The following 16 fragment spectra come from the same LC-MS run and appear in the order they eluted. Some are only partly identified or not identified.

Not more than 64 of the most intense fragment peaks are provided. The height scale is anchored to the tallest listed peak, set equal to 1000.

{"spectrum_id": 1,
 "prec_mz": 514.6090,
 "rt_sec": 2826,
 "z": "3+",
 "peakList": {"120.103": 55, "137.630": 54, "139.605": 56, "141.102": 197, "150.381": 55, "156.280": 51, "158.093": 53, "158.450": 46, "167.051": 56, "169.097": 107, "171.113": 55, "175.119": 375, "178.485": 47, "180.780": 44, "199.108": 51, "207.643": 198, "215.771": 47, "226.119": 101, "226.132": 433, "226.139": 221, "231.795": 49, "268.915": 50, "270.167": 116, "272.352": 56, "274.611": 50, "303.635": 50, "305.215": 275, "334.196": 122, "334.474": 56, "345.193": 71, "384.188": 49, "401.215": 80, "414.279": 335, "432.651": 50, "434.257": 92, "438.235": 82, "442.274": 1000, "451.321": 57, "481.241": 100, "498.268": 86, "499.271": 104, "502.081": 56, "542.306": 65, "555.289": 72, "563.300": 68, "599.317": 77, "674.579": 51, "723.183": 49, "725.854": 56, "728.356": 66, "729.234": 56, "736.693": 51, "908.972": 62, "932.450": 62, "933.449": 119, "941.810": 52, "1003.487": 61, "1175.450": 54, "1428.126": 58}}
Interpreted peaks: 141.102 [PA-CO internal], 158.093 [y1-NH3], 169.097 [PA internal], 171.113 [TP-CO internal], 175.119 [y1], 199.108 [TP internal], 226.119 [PAG internal], 270.167 [b2++], 305.215 [tag ion], 334.196 [b4++], 384.188 [y3-NH3], 401.215 [y3], 414.279 [a1], 442.274 [b1], 481.241 [y4-NH3], 498.268 [y4], 599.317 [y5], 728.356 [y6], 932.450 [y8], 1003.487 [y9]
Rank 1: [TMTpro]-HPAGFETPPER (99%)
Modified residues: a TMTpro tag on the N-terminus; Bonds covered: 9 of 10; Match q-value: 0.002; Residues whose order the peaks leave open: P9-E10

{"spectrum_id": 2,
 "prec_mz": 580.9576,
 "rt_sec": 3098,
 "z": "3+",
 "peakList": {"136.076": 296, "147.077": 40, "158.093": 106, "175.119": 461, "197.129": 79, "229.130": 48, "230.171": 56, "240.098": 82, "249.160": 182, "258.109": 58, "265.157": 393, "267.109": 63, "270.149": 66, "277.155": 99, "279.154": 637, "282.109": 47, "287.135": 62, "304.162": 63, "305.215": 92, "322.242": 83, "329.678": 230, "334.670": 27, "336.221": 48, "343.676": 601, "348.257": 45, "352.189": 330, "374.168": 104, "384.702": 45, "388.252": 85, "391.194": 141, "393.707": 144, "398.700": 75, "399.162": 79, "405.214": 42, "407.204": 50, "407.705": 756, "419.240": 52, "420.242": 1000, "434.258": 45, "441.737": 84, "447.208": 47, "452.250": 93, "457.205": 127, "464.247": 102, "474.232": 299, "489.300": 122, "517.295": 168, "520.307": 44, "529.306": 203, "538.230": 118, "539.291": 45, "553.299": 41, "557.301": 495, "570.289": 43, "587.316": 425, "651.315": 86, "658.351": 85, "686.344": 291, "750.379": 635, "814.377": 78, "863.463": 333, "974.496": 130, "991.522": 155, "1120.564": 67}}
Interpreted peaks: 136.076 [imm. Y], 158.093 [y1-NH3], 175.119 [y1], 240.098 [EQ-H2O internal], 249.160 [LY-CO internal], 258.109 [EQ internal], 267.109 [HE internal], 270.149 [b2-H2O++], 277.155 [LY internal], 279.154 [b2++], 287.135 [y2-NH3], 304.162 [y2], 305.215 [tag ion], 334.670 [b3-H2O++], 343.676 [b3++], 374.168 [y3-NH3], 391.194 [y3], 398.700 [b4-H2O++], 405.214 [QLY internal], 407.705 [b4++], 420.242 [b1], 464.247 [b5++], 474.232 [y4-CH4SO], 529.306 [a2], 538.230 [y4], 539.291 [b2-H2O], 557.301 [b2], 587.316 [y5-CH4SO], 651.315 [y5], 658.351 [a3], 686.344 [b3], 750.379 [y6-CH4SO], 814.377 [y6], 863.463 [y7-CH4SO], 991.522 [y8-CH4SO], 1120.564 [y9-CH4SO]
Rank 1: [TMTpro]-DHEQLYIM[Oxidation]SER (99%)
Modified residues: a TMTpro tag on the N-terminus and oxidation on M8; Bonds covered: 10 of 10; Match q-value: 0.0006; Residues whose order the peaks leave open: none

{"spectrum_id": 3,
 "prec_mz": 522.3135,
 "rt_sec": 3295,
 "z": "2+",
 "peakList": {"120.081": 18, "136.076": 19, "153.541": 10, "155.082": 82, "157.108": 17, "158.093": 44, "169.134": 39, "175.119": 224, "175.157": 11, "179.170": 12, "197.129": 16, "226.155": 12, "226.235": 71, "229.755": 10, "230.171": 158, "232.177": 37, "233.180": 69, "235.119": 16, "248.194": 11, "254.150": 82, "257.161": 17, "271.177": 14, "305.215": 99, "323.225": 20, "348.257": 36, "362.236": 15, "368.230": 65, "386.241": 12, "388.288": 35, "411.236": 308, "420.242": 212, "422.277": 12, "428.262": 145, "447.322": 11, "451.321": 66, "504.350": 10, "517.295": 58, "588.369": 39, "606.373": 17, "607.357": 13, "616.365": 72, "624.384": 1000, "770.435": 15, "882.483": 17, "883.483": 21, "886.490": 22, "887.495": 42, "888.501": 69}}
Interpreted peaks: 155.082 [PG internal], 157.108 [y1-H2O], 158.093 [y1-NH3], 169.134 [PV-CO internal], 175.119 [y1], 197.129 [PV internal], 254.150 [VPG internal], 257.161 [y2-NH3], 305.215 [tag ion], 411.236 [y4-NH3], 420.242 [b1], 428.262 [y4], 517.295 [b2], 588.369 [a3], 607.357 [y6-NH3], 616.365 [b3], 624.384 [y6], 770.435 [b5]
Rank 1: [TMTpro]-DPVPGVR (55%)

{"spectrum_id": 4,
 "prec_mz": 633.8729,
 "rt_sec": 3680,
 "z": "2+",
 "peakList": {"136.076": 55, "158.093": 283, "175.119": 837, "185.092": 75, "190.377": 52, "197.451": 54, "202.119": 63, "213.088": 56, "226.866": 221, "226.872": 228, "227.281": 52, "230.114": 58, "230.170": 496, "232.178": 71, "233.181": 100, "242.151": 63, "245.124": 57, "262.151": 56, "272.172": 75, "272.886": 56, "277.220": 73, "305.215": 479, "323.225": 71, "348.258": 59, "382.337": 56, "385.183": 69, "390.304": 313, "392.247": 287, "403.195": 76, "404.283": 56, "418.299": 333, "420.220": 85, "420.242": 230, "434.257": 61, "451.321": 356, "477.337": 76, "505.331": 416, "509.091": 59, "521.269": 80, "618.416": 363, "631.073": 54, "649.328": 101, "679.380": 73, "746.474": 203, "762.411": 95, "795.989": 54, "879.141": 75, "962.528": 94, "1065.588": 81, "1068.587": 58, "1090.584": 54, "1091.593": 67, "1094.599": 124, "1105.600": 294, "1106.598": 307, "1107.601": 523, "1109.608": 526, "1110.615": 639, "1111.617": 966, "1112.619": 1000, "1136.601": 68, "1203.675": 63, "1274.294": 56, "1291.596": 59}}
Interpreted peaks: 158.093 [y1-NH3], 175.119 [y1], 245.124 [y2-NH3], 262.151 [y2], 305.215 [tag ion], 392.247 [b1], 403.195 [y4-NH3], 420.220 [y4], 477.337 [a2], 505.331 [b2], 521.269 [y5], 618.416 [b3], 649.328 [y6], 746.474 [b4], 762.411 [y7]
Rank 1: [TMTpro]-SLLQTTGSR (99%)
Modified residues: a TMTpro tag on the N-terminus; Bonds covered: 7 of 8; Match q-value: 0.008; Residues whose order the peaks leave open: T6-G7

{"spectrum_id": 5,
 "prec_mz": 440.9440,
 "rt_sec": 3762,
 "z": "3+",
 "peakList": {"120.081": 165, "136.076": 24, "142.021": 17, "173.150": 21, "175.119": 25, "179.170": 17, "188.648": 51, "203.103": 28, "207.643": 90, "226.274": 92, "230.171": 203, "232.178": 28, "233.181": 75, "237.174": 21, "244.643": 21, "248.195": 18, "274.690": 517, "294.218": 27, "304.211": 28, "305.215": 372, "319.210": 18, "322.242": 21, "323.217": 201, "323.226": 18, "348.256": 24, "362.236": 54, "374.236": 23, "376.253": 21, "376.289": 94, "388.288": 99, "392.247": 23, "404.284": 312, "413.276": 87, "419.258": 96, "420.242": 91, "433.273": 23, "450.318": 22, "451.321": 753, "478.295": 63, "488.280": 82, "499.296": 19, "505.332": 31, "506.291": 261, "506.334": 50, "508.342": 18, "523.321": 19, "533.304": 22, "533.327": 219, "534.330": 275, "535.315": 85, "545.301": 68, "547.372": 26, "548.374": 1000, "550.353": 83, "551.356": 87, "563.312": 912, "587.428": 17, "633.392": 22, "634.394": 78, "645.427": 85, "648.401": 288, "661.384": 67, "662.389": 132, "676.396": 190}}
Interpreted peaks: 274.690 [y2++], 305.215 [tag ion], 323.217 [y3++], 362.236 [b1], 419.258 [b2], 451.321 [y1], 478.295 [a3], 488.280 [b3-H2O], 506.291 [b3], 535.315 [a4], 545.301 [b4-H2O], 548.374 [y2], 563.312 [b4], 645.427 [y3], 648.401 [a5], 676.396 [b5]
Rank 1: [TMTpro]-GGSGLPPK[TMTpro] (99%)
Modified residues: a TMTpro tag on the N-terminus and a TMTpro tag on K8; Bonds covered: 7 of 7; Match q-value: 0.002; Residues whose order the peaks leave open: none

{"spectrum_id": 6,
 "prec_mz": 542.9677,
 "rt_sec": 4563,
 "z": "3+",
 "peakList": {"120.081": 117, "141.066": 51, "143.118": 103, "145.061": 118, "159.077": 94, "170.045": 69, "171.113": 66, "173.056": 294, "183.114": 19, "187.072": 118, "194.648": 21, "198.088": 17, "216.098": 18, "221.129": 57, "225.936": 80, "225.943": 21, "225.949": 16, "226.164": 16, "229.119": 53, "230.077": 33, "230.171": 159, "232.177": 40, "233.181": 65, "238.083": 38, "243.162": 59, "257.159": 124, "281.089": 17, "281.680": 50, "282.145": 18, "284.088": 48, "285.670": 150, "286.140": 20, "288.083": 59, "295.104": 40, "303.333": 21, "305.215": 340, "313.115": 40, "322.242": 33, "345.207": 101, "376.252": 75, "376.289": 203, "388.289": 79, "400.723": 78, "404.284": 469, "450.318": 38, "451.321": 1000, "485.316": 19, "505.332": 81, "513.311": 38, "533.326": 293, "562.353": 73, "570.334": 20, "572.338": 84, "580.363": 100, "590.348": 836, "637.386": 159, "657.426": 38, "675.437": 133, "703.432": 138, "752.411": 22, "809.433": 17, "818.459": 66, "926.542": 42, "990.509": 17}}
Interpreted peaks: 143.118 [GL-CO internal], 145.061 [DG-CO internal], 159.077 [EG-CO internal], 171.113 [GL internal], 173.056 [DG internal], 187.072 [EG internal], 226.164 [y1++], 229.119 [LD internal], 230.077 [GDG internal], 281.680 [y2-H2O++], 286.140 [GLD internal], 288.083 [DGD internal], 305.215 [tag ion], 376.289 [a1], 404.284 [b1], 451.321 [y1], 505.332 [a2], 533.326 [b2], 562.353 [a3], 572.338 [b3-H2O], 580.363 [y2], 590.348 [b3], 637.386 [y3], 675.437 [a4], 703.432 [b4], 752.411 [y4], 809.433 [y5], 818.459 [b5], 990.509 [b7]
Rank 1: [TMTpro]-VEGLDGDGEK[TMTpro] (99%)
Modified residues: a TMTpro tag on the N-terminus and a TMTpro tag on K10; Bonds covered: 9 of 9; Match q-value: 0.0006; Residues whose order the peaks leave open: none

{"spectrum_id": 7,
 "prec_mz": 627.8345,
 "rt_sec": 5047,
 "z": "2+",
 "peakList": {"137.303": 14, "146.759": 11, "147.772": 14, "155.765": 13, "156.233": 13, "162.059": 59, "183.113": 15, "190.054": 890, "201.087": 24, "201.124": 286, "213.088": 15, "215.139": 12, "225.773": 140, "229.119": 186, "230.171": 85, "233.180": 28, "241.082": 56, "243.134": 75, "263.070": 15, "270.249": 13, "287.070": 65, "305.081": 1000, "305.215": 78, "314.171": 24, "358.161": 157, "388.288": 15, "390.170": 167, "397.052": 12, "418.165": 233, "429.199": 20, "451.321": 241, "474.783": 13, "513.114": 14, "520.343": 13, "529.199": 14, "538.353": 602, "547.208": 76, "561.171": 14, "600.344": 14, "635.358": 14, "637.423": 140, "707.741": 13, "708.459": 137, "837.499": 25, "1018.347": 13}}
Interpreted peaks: 162.059 [a1], 190.054 [b1], 201.087 [EA internal], 201.124 [DL-CO internal], 215.139 [LE-CO internal], 229.119 [DL internal], 241.082 [b2-CH4SO], 243.134 [LE internal], 287.070 [b2-H2O], 305.081 [b2], 305.215 [tag ion], 314.171 [LEA internal], 358.161 [DLE internal], 390.170 [a3], 418.165 [b3], 429.199 [DLEA internal], 451.321 [y1], 520.343 [y2-H2O], 529.199 [b4-H2O], 538.353 [y2], 547.208 [b4], 637.423 [y3], 708.459 [y4], 837.499 [y5]
Rank 1: [Acetyl]-M[Oxidation]DLEAVSK[TMTpro] (99%)
Modified residues: acetylation on the N-terminus, oxidation on M1 and a TMTpro tag on K8; Bonds covered: 7 of 7; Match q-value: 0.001; Residues whose order the peaks leave open: none

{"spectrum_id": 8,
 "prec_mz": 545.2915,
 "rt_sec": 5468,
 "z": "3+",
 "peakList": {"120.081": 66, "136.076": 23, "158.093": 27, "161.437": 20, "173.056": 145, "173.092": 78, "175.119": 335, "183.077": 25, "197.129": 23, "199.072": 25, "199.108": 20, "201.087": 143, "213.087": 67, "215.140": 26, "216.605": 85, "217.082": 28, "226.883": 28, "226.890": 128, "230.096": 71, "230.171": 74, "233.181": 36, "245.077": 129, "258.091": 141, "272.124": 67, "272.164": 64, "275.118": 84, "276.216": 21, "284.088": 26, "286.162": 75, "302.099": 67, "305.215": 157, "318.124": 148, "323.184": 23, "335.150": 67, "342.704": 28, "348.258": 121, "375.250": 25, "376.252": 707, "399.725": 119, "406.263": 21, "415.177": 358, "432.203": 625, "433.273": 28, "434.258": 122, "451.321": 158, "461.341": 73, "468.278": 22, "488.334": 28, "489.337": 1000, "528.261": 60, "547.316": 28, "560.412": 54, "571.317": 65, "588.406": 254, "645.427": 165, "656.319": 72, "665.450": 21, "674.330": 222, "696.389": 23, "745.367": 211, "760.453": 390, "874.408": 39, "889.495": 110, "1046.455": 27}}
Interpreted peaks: 158.093 [y1-NH3], 173.056 [GD internal], 173.092 [EA-CO internal], 175.119 [y1], 183.077 [EA-H2O internal], 201.087 [EA internal], 216.605 [y3++], 217.082 [DE-CO internal], 230.096 [PC[Carbamidomethyl]-CO internal], 245.077 [DE internal], 258.091 [PC[Carbamidomethyl] internal], 272.124 [VGD internal], 284.088 [GDE-H2O internal], 302.099 [GDE internal], 305.215 [tag ion], 318.124 [y2-NH3], 335.150 [y2], 348.258 [a1], 376.252 [b1], 415.177 [y3-NH3], 432.203 [y3], 461.341 [a2], 489.337 [b2], 528.261 [y4-NH3], 560.412 [a3], 588.406 [b3], 645.427 [b4], 656.319 [y5-H2O], 674.330 [y5], 745.367 [y6], 760.453 [b5], 874.408 [y7], 889.495 [b6], 1046.455 [y9]
Rank 1: [TMTpro]-ALVGDEAELPC[Carbamidomethyl]R (99%)
Modified residues: a TMTpro tag on the N-terminus and carbamidomethylation on C11; Bonds covered: 10 of 11; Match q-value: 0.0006; Residues whose order the peaks leave open: E8-L9

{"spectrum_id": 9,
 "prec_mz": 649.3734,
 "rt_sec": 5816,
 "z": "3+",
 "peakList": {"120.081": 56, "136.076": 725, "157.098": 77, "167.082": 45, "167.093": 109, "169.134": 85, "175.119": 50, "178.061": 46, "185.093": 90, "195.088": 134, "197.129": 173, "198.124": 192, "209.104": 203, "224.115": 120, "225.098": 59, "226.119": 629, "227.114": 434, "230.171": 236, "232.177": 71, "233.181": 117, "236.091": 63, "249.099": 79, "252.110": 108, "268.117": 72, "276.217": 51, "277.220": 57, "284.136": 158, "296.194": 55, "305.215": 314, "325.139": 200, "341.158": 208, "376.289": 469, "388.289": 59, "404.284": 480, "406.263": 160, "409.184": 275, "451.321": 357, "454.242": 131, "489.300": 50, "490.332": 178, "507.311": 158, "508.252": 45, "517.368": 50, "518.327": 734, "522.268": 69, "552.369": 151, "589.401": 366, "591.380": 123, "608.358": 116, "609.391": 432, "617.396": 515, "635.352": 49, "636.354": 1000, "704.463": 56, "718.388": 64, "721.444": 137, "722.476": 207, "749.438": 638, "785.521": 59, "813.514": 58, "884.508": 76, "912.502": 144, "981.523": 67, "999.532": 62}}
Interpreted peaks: 136.076 [imm. Y], 296.194 [y3-H2O++], 305.215 [tag ion], 406.263 [b1], 451.321 [y1], 489.300 [b2-H2O], 507.311 [b2], 552.369 [y2], 591.380 [y3-H2O], 608.358 [a3], 609.391 [y3], 636.354 [b3], 704.463 [y4-H2O], 721.444 [a4], 722.476 [y4], 749.438 [b4], 884.508 [a5], 912.502 [b5], 981.523 [b6-H2O], 999.532 [b6]
Rank 1: [TMTpro]-TTELYSPQLGTK[TMTpro] (99%)
Modified residues: a TMTpro tag on the N-terminus and a TMTpro tag on K12; Bonds covered: 10 of 11; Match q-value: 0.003; Residues whose order the peaks leave open: P7-Q8

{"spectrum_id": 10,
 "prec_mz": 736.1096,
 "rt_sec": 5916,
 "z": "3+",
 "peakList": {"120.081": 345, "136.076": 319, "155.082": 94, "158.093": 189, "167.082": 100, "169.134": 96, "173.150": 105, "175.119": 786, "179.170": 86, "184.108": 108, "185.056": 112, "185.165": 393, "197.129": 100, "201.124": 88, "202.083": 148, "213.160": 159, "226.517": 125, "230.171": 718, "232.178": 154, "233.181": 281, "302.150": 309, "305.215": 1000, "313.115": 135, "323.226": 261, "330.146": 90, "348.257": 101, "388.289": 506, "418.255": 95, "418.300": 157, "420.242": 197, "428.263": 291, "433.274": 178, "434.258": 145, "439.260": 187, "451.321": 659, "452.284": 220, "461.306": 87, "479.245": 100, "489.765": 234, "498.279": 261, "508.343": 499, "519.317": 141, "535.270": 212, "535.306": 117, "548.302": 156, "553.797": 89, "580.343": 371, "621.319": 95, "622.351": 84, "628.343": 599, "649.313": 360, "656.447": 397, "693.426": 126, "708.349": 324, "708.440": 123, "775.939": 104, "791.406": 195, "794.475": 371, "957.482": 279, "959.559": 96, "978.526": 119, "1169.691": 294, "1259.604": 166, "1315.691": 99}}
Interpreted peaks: 158.093 [y1-NH3], 175.119 [y1], 305.215 [tag ion], 433.274 [b1], 519.317 [b4++], 548.302 [b2], 656.447 [y6], 775.939 [b9++], 959.559 [y9], 1169.691 [y11]
Rank 1: [TMTpro]-QDGK[TMTpro]PISTDVIVLGR (90%)
Modified residues: a TMTpro tag on the N-terminus and a TMTpro tag on K4; Bonds covered: 6 of 14; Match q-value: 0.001; Residues whose order the peaks leave open: G3-K4, P5-I6, S7-D9, V10-G14

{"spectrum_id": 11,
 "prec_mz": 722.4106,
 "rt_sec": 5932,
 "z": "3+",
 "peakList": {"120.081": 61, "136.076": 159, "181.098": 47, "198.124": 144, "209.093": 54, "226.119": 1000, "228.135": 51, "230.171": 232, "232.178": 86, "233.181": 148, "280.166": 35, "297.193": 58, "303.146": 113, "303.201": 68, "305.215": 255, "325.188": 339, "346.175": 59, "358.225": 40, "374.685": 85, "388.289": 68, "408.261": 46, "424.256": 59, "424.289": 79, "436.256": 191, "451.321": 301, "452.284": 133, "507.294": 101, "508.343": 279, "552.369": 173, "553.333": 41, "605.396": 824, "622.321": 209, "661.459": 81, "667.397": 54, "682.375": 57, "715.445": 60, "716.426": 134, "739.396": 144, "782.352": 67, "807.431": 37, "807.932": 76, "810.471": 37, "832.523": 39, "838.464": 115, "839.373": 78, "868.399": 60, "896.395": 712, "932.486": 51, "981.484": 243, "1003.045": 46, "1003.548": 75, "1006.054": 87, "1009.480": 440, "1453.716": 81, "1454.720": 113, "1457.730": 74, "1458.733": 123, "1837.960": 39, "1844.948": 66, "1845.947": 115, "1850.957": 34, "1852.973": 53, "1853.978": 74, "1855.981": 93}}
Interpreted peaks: 120.081 [imm. F], 136.076 [imm. Y], 305.215 [tag ion], 424.289 [a1], 451.321 [y1], 452.284 [b1], 552.369 [y2], 553.333 [b2], 667.397 [y3], 682.375 [b3], 739.396 [b4], 807.431 [b11++], 810.471 [a5], 838.464 [b5]
Rank 1: [TMTpro]-FTEGVYRVELDTK[TMTpro] (90%)
Modified residues: a TMTpro tag on the N-terminus and a TMTpro tag on K13; Bonds covered: 8 of 12; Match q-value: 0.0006; Residues whose order the peaks leave open: Y6-L10

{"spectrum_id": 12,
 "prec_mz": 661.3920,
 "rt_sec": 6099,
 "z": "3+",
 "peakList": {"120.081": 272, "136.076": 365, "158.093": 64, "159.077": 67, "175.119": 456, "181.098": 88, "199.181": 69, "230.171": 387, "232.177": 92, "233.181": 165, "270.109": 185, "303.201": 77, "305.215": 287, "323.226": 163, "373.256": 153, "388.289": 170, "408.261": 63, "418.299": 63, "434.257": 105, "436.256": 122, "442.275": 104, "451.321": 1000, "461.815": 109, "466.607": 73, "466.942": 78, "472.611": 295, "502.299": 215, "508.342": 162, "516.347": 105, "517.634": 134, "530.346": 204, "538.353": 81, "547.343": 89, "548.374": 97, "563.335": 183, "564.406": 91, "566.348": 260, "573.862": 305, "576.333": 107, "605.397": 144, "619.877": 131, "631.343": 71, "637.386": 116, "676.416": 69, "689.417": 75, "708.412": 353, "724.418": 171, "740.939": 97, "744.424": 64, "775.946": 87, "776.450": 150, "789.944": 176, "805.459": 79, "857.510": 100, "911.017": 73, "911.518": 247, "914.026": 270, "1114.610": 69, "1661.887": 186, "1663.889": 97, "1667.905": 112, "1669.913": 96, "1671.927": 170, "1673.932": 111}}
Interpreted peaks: 158.093 [y1-NH3], 175.119 [y1], 305.215 [tag ion], 373.256 [y3], 408.261 [a1], 436.256 [b1], 502.299 [y4], 563.335 [b4++], 619.877 [b5++], 631.343 [y5], 676.416 [b6++], 740.939 [b7++], 744.424 [y6], 805.459 [b8++], 857.510 [y7], 1114.610 [y9]
Rank 1: [TMTpro]-MK[TMTpro]QEILEEVVR (99%)
Modified residues: a TMTpro tag on the N-terminus and a TMTpro tag on K2; Bonds covered: 8 of 10; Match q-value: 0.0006; Residues whose order the peaks leave open: Q3-E4

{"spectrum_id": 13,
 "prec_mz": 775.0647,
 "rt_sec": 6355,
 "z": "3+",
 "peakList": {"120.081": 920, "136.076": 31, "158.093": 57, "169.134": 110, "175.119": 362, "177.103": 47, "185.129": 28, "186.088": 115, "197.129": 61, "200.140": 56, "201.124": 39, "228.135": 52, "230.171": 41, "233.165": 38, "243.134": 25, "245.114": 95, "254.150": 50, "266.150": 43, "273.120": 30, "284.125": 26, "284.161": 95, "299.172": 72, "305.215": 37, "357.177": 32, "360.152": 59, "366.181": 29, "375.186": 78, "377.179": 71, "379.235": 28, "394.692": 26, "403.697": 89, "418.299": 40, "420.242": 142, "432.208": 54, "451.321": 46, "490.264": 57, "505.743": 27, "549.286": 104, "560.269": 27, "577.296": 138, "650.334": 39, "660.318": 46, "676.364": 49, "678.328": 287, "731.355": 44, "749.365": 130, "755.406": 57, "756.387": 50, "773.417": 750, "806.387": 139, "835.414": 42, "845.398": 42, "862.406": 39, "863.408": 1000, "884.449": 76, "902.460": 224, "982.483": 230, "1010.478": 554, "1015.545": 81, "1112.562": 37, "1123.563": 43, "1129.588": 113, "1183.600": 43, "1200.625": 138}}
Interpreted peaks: 120.081 [imm. F], 158.093 [y1-NH3], 169.134 [PV-CO internal], 175.119 [y1], 185.129 [IA internal], 186.088 [AN internal], 197.129 [PV internal], 200.140 [NL-CO internal], 201.124 [SL internal], 228.135 [NL internal], 243.134 [LE internal], 266.150 [PVS-H2O internal], 273.120 [y2-NH3], 284.161 [PVS internal], 299.172 [IAN internal], 305.215 [tag ion], 357.177 [NLE internal], 360.152 [y3-NH3], 377.179 [y3], 420.242 [b1], 490.264 [y4], 549.286 [b2], 560.269 [y5-NH3], 577.296 [y5], 650.334 [a3], 660.318 [b3-H2O], 676.364 [y6], 678.328 [b3], 731.355 [b4-H2O], 749.365 [b4], 755.406 [y7-H2O], 756.387 [y7-NH3], 773.417 [y7], 806.387 [b5], 835.414 [a6], 845.398 [b6-H2O], 863.408 [b6], 884.449 [y8-H2O], 902.460 [y8], 982.483 [a7], 1010.478 [b7], 1015.545 [y9], 1112.562 [y10-NH3], 1123.563 [b8], 1129.588 [y10], 1183.600 [y11-NH3], 1200.625 [y11]
Rank 1: [TMTpro]-DEEAGGFIANLEPVSLSDR (99%)
Modified residues: a TMTpro tag on the N-terminus; Bonds covered: 17 of 18; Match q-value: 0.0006; Residues whose order the peaks leave open: S17-D18

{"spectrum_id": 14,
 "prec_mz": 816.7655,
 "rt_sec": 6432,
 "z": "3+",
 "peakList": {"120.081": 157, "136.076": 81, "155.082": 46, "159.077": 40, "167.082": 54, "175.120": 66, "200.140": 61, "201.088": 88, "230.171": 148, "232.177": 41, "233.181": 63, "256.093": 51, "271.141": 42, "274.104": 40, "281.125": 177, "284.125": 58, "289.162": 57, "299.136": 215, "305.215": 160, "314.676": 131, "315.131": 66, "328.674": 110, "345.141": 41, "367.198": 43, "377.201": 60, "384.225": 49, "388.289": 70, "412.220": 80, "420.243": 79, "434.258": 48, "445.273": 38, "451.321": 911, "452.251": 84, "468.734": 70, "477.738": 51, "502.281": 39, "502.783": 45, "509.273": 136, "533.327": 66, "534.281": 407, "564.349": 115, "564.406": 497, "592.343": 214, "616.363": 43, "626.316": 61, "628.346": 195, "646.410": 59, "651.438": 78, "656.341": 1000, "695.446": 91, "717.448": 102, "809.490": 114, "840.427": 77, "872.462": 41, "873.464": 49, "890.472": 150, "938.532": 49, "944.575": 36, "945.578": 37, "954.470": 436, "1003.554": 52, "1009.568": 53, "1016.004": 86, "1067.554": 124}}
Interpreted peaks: 120.081 [imm. F], 159.077 [SA internal], 201.088 [AE internal], 256.093 [DSA-H2O internal], 274.104 [DSA internal], 281.125 [PSN-H2O internal], 299.136 [PSN internal], 305.215 [tag ion], 315.131 [AEN internal], 345.141 [DSAA internal], 412.220 [PSNI internal], 445.273 [b2-CH4SO], 451.321 [y1], 452.251 [b1], 509.273 [b2], 564.406 [y2], 592.343 [b3-CH4SO], 626.316 [PSNIVD internal], 628.346 [a3], 656.341 [b3], 695.446 [y3], 809.490 [y4], 840.427 [b5], 890.472 [b6-CH4SO], 938.532 [y5], 954.470 [b6], 1003.554 [b7-CH4SO], 1009.568 [y6], 1067.554 [b7]
Rank 1: [TMTpro]-M[Oxidation]GFPSNIVDSAAENMIK[TMTpro] (99%)
Modified residues: a TMTpro tag on the N-terminus, oxidation on M1 and a TMTpro tag on K17; Bonds covered: 12 of 16; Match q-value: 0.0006; Residues whose order the peaks leave open: P4-S5, V8-A11

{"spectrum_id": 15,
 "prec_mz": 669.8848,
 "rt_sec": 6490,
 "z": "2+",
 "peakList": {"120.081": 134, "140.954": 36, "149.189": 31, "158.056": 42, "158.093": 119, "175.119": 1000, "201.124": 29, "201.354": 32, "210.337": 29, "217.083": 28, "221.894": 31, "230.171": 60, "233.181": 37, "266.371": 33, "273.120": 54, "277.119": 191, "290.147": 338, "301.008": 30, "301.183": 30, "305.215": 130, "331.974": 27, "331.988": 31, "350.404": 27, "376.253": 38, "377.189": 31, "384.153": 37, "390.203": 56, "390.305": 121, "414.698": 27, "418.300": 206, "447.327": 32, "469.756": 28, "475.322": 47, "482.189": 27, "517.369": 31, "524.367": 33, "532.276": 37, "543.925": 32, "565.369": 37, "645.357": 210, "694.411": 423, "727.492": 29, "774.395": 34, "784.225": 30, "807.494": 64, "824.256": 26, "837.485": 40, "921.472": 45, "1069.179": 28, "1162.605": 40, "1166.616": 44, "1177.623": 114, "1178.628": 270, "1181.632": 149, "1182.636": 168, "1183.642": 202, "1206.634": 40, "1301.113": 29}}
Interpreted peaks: 120.081 [imm. F], 158.093 [y1-NH3], 175.119 [y1], 273.120 [y2-NH3], 277.119 [FE internal], 290.147 [y2], 305.215 [tag ion], 390.203 [FEI internal], 390.305 [a1], 418.300 [b1], 532.276 [y4], 565.369 [b2], 645.357 [y5], 694.411 [b3], 774.395 [y6], 807.494 [b4], 921.472 [y7]
Rank 1: [TMTpro]-LFEILEDR (98%)
Modified residues: a TMTpro tag on the N-terminus; Bonds covered: 6 of 7; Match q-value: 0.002; Residues whose order the peaks leave open: L5-E6

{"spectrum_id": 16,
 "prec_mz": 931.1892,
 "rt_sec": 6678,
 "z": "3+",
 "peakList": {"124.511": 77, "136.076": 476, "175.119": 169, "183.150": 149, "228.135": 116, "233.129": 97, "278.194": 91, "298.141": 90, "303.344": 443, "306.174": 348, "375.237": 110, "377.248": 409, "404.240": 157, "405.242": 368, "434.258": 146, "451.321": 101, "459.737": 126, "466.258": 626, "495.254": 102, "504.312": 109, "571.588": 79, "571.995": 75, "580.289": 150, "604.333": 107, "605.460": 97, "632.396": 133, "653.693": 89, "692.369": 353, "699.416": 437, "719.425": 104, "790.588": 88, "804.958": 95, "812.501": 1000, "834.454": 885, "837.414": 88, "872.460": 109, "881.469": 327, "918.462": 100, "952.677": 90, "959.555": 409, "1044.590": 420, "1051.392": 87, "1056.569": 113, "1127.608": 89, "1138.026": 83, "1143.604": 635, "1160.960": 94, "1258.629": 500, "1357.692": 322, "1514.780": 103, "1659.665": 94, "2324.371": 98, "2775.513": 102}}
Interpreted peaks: 136.076 [imm. Y], 434.258 [b1], 451.321 [y1], 632.396 [b3], 719.425 [b4], 834.454 [b5], 959.555 [y5], 1044.590 [b7]
Rank 1: [TMTpro]-EVVSDPIYVEVQGLPYFTK[TMTpro] (90%)
Modified residues: a TMTpro tag on the N-terminus and a TMTpro tag on K19; Bonds covered: 7 of 18; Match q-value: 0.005; Residues whose order the peaks leave open: P6-I7, Y8-L14, P15-T18

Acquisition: Sampled organism(s): Rattus norvegicus. Sample details: material: whole brain. The protease used was trypsin. Acquisition: HCD on Orbitrap Fusion.